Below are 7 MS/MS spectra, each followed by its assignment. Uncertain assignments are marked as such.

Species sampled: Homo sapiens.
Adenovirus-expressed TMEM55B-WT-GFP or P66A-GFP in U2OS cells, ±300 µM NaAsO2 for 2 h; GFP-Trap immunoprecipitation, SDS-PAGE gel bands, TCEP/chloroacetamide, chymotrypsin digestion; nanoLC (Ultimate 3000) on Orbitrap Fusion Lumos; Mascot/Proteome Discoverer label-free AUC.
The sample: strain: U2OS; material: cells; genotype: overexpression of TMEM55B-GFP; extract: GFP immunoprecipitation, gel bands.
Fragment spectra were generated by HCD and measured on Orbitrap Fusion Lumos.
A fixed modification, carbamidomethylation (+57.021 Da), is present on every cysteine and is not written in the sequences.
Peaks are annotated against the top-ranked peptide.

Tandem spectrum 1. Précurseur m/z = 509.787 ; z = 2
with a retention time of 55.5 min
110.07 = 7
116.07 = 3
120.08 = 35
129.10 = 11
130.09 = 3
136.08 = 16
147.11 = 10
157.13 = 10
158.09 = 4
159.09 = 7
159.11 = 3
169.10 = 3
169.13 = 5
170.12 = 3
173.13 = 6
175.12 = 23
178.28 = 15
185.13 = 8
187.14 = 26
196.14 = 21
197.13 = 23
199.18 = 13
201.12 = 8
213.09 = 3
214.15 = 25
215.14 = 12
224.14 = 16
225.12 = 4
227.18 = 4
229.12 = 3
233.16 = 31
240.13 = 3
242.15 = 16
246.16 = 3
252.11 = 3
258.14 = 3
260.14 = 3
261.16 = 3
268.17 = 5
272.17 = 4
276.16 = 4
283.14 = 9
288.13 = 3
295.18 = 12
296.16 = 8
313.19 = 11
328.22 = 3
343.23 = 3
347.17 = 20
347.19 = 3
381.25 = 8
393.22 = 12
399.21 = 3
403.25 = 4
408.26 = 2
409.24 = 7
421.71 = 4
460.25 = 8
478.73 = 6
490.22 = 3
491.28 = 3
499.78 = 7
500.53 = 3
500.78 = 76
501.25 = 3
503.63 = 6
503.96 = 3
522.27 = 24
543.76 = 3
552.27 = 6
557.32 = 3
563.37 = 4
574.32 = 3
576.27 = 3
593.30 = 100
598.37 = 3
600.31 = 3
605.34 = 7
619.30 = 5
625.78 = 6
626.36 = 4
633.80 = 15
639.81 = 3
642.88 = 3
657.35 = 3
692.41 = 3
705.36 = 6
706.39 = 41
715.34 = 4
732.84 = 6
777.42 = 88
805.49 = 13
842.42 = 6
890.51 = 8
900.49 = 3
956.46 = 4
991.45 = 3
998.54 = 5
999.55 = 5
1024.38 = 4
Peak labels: 120.08 immonium F | 157.13 internal LA-CO | 158.09 y1-NH3 | 175.12 y1 | 185.13 internal LA | 214.15 a2 | 224.14 b2-H2O | 225.12 b2-NH3 | 242.15 b2 | 246.16 y2 | 295.18 b3-H2O | 296.16 b3-NH3 | 313.19 b3 | 393.22 y3 | 408.26 b4-H2O | 409.24 b4-NH3 | 500.78 precursor-H2O(2+) | 522.27 y4 | 576.27 y5-NH3 | 593.30 y5 | 706.39 y6 | 777.42 y7 | 890.51 y8
Proposed peptide: QLAIAEFAR (almost certain, 99%)
PTMs: none
Peptide ends: one end was not made by the enzyme

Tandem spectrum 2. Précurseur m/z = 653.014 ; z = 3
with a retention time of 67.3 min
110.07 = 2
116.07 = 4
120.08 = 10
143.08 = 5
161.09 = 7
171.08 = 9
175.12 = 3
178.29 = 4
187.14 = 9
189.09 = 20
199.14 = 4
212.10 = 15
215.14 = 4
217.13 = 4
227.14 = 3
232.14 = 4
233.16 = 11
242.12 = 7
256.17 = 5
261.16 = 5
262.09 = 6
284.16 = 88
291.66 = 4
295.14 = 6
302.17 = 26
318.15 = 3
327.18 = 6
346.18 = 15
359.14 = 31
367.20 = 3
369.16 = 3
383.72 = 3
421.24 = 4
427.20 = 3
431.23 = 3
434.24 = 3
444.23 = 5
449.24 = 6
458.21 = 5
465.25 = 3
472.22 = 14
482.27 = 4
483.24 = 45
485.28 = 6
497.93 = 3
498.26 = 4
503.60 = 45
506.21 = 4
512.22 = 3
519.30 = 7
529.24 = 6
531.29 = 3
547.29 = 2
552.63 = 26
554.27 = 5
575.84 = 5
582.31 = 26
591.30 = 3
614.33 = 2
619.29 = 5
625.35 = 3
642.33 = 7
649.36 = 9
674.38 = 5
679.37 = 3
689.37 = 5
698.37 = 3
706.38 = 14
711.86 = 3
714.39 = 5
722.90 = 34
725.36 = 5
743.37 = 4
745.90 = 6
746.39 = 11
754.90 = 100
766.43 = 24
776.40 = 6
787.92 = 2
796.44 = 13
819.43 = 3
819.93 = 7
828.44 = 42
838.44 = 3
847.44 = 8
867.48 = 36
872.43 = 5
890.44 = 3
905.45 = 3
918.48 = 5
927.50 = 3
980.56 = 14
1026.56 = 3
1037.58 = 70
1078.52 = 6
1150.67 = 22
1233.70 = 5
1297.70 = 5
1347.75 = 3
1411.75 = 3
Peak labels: no assignments
Proposed peptide: unidentified

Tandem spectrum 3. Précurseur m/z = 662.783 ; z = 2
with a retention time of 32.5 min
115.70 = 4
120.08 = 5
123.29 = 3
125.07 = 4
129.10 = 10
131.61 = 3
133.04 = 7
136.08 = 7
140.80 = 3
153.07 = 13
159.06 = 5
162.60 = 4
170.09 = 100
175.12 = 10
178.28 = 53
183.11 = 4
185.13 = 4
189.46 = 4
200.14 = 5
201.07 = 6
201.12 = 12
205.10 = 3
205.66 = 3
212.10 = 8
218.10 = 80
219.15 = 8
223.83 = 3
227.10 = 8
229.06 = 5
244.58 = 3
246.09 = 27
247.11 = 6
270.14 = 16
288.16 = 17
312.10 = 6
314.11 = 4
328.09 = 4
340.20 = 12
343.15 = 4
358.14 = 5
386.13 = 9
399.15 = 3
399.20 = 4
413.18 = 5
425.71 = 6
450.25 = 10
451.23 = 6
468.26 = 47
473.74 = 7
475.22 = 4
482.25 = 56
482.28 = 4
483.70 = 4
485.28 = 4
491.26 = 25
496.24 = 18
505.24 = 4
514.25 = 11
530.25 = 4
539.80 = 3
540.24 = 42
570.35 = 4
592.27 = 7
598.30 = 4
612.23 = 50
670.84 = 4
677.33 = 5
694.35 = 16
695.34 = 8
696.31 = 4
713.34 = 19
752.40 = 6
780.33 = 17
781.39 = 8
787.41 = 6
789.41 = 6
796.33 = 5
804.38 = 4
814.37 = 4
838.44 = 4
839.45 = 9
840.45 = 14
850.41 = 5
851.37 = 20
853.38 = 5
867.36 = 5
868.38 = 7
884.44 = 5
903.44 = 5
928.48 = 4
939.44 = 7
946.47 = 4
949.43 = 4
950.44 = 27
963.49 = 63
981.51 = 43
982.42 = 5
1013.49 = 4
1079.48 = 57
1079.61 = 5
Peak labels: 201.12 y2-H2O | 218.10 a2 | 229.06 b2-NH3 | 246.09 b2 | 288.16 y3-H3PO4 | 340.20 internal PNK | 343.15 b3 | 386.13 y3 | 468.26 internal PNKQ | 491.26 y9-H3PO4(2+) | 514.25 y5-H3PO4 | 540.24 y9(2+) | 612.23 y5 | 694.35 internal PNKQPE | 695.34 b6-H2O | 696.31 b6-NH3 | 713.34 b6 | 868.38 y7 | 884.44 y8-H3PO4 | 939.44 b8 | 981.51 y9-H3PO4 | 982.42 y8 | 1079.48 y9
Proposed peptide: NMPNKQPES(ph)SL (about even, 55%) or NMPNKQPESS(ph)L (about even, 45%)
The fragments leave the site open.

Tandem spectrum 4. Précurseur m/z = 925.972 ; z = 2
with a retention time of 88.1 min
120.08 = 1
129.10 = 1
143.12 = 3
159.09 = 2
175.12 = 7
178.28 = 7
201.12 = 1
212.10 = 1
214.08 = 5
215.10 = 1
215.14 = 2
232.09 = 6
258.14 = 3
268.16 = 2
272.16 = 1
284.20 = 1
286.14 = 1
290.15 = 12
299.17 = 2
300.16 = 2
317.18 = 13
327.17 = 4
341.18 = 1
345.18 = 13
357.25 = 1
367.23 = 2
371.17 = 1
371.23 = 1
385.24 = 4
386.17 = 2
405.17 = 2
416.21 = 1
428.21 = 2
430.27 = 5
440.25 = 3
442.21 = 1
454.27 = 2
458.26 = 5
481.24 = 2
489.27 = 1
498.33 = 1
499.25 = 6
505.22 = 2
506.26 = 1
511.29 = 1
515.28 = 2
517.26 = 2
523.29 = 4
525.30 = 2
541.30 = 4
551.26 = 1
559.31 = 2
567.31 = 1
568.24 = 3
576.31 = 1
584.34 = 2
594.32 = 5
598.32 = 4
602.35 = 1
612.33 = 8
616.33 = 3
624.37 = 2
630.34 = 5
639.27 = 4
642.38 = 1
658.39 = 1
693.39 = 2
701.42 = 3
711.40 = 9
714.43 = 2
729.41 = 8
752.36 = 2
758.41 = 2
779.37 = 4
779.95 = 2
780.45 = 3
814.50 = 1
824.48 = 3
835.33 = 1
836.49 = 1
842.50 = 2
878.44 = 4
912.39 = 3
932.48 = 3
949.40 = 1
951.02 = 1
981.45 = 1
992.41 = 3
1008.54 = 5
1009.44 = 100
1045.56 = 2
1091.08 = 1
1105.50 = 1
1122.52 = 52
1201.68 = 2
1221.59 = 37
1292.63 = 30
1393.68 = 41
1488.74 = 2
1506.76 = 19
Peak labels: 175.12 y1 | 214.08 b3-H2O | 215.14 internal LT | 232.09 b3 | 258.14 internal SGI | 272.16 internal TAV | 284.20 internal GIL | 290.15 y2 | 317.18 a4 | 327.17 b4-H2O | 345.18 b4 | 371.17 internal LPC | 371.23 internal SGIL | 385.24 internal GILT | 405.17 y3 | 430.27 a5 | 440.25 b5-H2O | 442.21 internal PCLA | 458.26 b5 | 505.22 y8(2+) | 541.30 b6-H2O | 559.31 b6 | 568.24 y4 | 602.35 a7 | 612.33 b7-H2O | 630.34 b7 | 639.27 y5 | 701.42 a8 | 711.40 b8-H2O | 729.41 b8 | 752.36 y6 | 814.50 a9 | 824.48 b9-H2O | 842.50 b9 | 912.39 y7 | 992.41 y8-NH3 | 1009.44 y8 | 1105.50 y9-NH3 | 1122.52 y9 | 1221.59 y10 | 1292.63 y11 | 1393.68 y12 | 1488.74 y13-H2O | 1506.76 y13
Proposed peptide: SSGILTAVLPCLAYDDR (almost certain, 99%)
PTMs: only the fixed ones
Peptide ends: one end was not made by the enzyme

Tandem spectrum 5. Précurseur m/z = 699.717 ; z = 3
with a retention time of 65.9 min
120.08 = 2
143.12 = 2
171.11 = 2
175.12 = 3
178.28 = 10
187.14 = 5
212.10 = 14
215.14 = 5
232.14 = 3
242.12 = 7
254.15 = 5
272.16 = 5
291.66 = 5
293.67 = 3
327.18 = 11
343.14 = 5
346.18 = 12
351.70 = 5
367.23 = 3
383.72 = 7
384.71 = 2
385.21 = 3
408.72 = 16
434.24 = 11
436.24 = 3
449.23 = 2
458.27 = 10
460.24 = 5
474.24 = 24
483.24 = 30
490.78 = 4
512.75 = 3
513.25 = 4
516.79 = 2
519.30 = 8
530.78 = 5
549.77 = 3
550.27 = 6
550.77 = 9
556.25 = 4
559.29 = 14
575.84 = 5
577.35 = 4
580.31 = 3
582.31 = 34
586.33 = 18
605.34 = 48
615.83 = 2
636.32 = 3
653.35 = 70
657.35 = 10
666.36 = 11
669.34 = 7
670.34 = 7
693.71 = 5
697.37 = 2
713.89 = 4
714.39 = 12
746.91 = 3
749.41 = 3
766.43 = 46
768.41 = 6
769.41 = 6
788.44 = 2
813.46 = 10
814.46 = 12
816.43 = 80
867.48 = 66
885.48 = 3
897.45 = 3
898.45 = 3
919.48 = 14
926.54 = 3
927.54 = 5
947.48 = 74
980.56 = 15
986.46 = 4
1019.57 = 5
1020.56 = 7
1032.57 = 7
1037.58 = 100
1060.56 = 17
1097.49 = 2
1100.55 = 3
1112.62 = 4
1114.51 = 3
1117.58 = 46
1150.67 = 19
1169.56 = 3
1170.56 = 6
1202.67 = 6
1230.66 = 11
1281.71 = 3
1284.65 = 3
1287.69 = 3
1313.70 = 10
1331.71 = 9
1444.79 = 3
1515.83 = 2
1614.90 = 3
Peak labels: no assignments
Proposed peptide: unidentified

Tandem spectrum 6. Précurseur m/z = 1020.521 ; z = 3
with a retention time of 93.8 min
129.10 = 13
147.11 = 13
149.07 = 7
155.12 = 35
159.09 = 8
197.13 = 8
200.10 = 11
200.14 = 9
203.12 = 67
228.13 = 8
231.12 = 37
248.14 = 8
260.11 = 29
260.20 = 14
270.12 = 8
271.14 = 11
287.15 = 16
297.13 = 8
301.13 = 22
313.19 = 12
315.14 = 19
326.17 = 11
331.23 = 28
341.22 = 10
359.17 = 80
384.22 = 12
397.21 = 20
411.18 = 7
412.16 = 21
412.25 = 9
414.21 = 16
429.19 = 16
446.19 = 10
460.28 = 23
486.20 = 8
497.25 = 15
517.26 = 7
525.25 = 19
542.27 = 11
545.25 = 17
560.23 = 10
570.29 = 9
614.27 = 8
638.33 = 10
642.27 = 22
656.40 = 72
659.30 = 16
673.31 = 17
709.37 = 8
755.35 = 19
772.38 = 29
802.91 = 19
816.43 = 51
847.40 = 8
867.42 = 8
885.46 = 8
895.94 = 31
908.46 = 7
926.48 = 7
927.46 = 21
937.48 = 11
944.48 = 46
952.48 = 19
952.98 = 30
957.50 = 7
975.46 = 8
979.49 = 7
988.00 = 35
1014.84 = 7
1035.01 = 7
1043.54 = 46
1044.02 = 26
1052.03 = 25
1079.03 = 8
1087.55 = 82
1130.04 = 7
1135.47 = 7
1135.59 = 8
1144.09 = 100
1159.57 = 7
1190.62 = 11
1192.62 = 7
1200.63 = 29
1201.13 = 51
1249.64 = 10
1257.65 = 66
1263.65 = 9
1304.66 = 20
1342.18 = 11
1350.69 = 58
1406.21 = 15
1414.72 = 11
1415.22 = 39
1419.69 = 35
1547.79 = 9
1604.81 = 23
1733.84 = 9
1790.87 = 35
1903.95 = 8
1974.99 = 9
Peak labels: 129.10 y1-H2O | 147.11 y1 | 159.09 immonium W | 197.13 internal PV | 200.10 internal AQ | 200.14 internal NI-CO | 203.12 a2 | 228.13 internal NI | 231.12 b2 | 260.11 internal MQ | 260.20 y2 | 271.14 internal AQA | 287.15 internal QW-CO | 301.13 internal WN | 313.19 internal LAQ | 315.14 internal QW | 326.17 internal PVE | 331.23 y3 | 341.22 internal NIL | 359.17 b3 | 384.22 internal LAQA | 397.21 internal PVEA | 412.25 internal NILA | 414.21 internal WNI | 429.19 internal QWN | 446.19 internal MQW | 460.28 y4 | 486.20 internal CPVE | 517.26 a4 | 542.27 internal QWNI | 545.25 b4 | 560.23 internal MQWN | 642.27 b5-NH3 | 656.40 y6 | 659.30 b5 | 755.35 b6-NH3 | 772.38 b6 | 802.91 y14(2+) | 816.43 y7 | 867.42 y15(2+) | 885.46 b7 | 895.94 y16(2+) | 926.48 y8-H2O | 927.46 y8-NH3 | 944.48 y8 | 952.48 y17(2+) | 952.98 y17(2+) M+1 | 979.49 y18-NH3(2+) | 988.00 y18(2+) | 1052.03 y19(2+) | 1079.03 y20-NH3(2+) | 1087.55 y20(2+) | 1144.09 y21(2+) | 1190.62 y10 | 1200.63 y22(2+) | 1201.13 y22(2+) M+1 | 1257.65 y23(2+) | 1304.66 y11 | 1342.18 y24-NH3(2+) | 1350.69 y24(2+) | 1406.21 y25-NH3(2+) | 1414.72 y25(2+) | 1415.22 y25(2+) M+1 | 1419.69 y12 | 1547.79 y13 | 1604.81 y14 | 1733.84 y15 | 1790.87 y16 | 1903.95 y17 | 1974.99 y18
Proposed peptide: VMQWNILAQALGEGKDNFVQCPVEALK via the M+1 peak (almost certain, 99%)
PTMs: only the fixed ones

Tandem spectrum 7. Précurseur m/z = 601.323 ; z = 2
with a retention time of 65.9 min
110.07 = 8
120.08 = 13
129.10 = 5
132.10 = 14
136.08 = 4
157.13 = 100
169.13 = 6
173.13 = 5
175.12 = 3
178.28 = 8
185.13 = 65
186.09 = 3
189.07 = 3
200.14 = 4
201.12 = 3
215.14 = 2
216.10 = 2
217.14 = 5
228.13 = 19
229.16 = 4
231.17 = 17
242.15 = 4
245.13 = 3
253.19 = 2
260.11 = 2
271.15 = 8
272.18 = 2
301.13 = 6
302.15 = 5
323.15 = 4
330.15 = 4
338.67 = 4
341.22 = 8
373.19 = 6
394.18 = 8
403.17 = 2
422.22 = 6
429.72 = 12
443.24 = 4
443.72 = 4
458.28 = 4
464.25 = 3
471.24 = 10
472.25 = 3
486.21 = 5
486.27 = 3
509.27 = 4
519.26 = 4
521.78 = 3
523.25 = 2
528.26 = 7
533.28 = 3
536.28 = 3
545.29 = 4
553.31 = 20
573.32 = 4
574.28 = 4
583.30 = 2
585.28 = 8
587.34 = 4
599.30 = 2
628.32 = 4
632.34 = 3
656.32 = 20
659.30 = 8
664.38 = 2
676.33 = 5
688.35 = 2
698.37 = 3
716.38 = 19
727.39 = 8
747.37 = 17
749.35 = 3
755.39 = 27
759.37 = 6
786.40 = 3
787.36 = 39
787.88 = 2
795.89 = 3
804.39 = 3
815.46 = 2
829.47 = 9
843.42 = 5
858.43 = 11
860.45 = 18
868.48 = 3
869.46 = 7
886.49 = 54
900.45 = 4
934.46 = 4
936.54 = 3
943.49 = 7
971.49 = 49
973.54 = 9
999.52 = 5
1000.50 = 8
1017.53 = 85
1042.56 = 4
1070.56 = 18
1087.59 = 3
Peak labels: 110.07 immonium H | 132.10 y1 | 136.08 immonium Y | 157.13 a2 | 185.13 b2 | 186.09 internal GQ | 189.07 internal MG | 200.14 internal QV-CO | 217.14 internal LM-CO | 228.13 internal QV | 231.17 y2 | 245.13 internal LM | 301.13 internal YH | 302.15 internal LMG | 323.15 internal HGQ | 341.22 y3-H2O | 373.19 b4 | 422.22 b8(2+) | 458.28 a5 | 471.24 internal GLYH | 486.21 internal YHGQ | 486.27 b5 | 509.27 y9(2+) | 536.28 y5-NH3 | 553.31 y5 | 716.38 y6 | 786.40 b7 | 829.47 y7 | 843.42 b8 | 869.46 y8-NH3 | 886.49 y8 | 943.49 a9 | 971.49 b9 | 1000.50 y9-NH3 | 1017.53 y9 | 1042.56 a10 | 1070.56 b10
Proposed peptide: ALMGLYHGQVL (almost certain, 99%)
PTMs: none
Peptide ends: one end was not made by the enzyme